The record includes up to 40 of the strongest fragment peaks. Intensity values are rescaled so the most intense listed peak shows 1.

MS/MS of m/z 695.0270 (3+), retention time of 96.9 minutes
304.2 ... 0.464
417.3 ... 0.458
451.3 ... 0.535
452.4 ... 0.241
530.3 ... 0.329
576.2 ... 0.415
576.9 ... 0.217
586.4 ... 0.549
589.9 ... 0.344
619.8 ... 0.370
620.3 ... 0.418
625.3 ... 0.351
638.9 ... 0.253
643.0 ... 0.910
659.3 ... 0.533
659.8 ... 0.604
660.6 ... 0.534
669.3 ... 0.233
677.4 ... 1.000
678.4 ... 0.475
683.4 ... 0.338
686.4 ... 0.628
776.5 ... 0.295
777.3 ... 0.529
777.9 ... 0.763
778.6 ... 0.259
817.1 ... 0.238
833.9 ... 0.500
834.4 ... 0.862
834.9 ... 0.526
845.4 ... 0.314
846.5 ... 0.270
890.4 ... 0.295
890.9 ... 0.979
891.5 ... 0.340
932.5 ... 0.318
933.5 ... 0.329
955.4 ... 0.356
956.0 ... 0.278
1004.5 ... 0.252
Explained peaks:
304.2: y2 +ER
417.3: y3 +L
530.3: y4 +I
659.3: y5 +E
845.4: y6 +W
932.5: y7 +S
776.5: b5
1004.5: b7 +LD
576.2: b8++ +F
619.8: b9++ +S
777.3: b11++ +WE
834.4: b12++ +I
890.9: b13++ +L
955.4: b14++ +E
Likeliest peptide: [TMTpro]-TGPSELDFSWEILER
Match probability: 90%
Theoretical neutral mass: 2082.0594 Da
Bonds covered: 9 of 14
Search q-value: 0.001

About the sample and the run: The sample is from Streptomyces formicae. Experimental condition: material: whole-cell biomass; medium: SFM agar; time: 5 days growth. The protein sample was treated with trypsin for digestion. Fragmentation was carried out by CID, with Orbitrap Eclipse as the instrument. Fragment tolerance: 0.5 m/z.